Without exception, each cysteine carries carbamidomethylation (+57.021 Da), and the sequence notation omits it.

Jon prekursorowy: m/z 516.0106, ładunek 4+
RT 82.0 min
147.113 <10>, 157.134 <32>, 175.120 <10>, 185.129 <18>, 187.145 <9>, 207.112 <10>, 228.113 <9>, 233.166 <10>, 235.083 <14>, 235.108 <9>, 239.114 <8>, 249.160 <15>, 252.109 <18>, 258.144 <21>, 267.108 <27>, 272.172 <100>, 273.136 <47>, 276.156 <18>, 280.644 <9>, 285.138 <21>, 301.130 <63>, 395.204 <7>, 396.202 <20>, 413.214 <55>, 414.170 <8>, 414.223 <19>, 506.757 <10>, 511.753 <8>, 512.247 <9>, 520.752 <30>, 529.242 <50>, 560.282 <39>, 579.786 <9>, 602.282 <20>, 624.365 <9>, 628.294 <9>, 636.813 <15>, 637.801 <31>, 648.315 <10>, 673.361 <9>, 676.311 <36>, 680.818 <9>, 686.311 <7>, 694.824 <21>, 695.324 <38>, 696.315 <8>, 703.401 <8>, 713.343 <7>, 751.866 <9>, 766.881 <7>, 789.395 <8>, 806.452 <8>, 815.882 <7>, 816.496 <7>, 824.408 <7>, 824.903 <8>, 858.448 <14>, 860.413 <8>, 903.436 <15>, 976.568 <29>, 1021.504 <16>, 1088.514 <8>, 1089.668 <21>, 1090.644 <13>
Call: HYLDFINHYANLFHEK
Certainty: confident
Theoretical neutral mass: 2059.9904 Da; Error: +11.1 ppm; Intensity explained: 59%; Cleavages seen: 14 of 15; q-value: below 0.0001; Organism: Mus musculus; Observed mass: 2060.013 Da; Stretches of unproven order: H1-Y2
Annotation:
- 147.113: y1
- 276.156: y2
- 413.214: y3
- 207.112: y3 2+
- 560.282: y4
- 280.644: y4 2+
- 673.361: y5
- 858.448: y7
- 1021.504: y8
- 579.786: y9 2+
- 636.813: y10 2+
- 766.881: y12 2+
- 824.408: y13 2+
- 301.130: b2
- 529.242: b4
- 676.311: b5
- 789.395: b6
- 395.204: b6 2+
- 903.436: b7
- 520.752: b8 2+
- 602.282: b9 2+
- 637.801: b10 2+
- 694.824: b11 2+
- 824.903: b13 2+
- 258.144: y2-H2O
- 628.294: y10-NH3 2+
- 396.202: b3-H2O
- 686.311: b11-NH3 2+
- 273.136: a2
- 648.315: a5
- 511.753: p-NH3 4+
- 235.108: int YA
- 239.114: int HE-CO
- 252.109: int NH
- 267.108: int HE

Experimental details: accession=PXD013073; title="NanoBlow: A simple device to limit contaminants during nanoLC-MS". The sample was prepared from Mus musculus. Experimental condition: material: brain tryptic digest; dose: 100 ng peptide injected. The enzyme used for digestion was trypsin. The fragmentation method was HCD, and the measurements were made on Q Exactive.